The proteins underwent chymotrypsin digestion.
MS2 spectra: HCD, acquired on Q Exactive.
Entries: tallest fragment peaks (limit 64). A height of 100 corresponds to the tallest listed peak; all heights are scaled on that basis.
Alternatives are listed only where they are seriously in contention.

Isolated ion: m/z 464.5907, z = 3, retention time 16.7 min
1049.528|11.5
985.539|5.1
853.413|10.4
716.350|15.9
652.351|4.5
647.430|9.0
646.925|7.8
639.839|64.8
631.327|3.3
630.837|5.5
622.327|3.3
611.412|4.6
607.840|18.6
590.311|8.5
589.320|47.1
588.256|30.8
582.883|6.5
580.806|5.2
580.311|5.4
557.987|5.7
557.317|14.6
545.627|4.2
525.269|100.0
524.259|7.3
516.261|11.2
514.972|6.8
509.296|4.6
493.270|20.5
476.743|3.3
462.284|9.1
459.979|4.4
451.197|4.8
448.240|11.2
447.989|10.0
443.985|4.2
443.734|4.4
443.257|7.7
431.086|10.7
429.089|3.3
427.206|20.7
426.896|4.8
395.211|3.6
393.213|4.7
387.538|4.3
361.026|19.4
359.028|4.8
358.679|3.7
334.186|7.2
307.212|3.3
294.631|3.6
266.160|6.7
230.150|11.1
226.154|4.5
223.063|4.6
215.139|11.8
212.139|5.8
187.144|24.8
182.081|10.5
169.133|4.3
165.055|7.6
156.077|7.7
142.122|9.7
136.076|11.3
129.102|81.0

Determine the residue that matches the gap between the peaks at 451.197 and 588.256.
For a gap of 137.059, the match is histidine (H), with residue mass 137.059.

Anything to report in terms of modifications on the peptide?
Yes: oxidation on M11.

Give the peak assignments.
y3 = 451.197 | y4 = 588.256 | y4^2 = 294.631 | y5 = 716.350 | y5^2 = 358.679 | y6 = 853.413 | y6^2 = 427.206 | y7^2 = 476.743 | y8 = 1049.528 | y8^2 = 525.269 | y9^2 = 589.320 | y9^3 = 393.213 | y10^2 = 639.839 | y10^3 = 426.896 | b2 = 215.139 | y4-64 = 524.259 | y5-64 = 652.351 | y6-64^2 = 395.211 | y8-64 = 985.539 | y8-64^2 = 493.270 | y8-18^2 = 516.261 | y9-64^2 = 557.317 | y9-18^2 = 580.311 | y9-17^2 = 580.806 | y10-64^2 = 607.840 | y10-18^2 = 630.837 | y10-17^2 = 631.327 | b8-18^2 = 462.284 | a2 = 187.144 | precursor-64^3 = 443.257 | int(TK-18) = 212.139 | int(KP) = 226.154 | int(TK) = 230.150 | int(HK) = 266.160 | int(PVH) = 334.186

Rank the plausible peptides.
ITKPVHKHREM(+15.99) (confidence 0.99)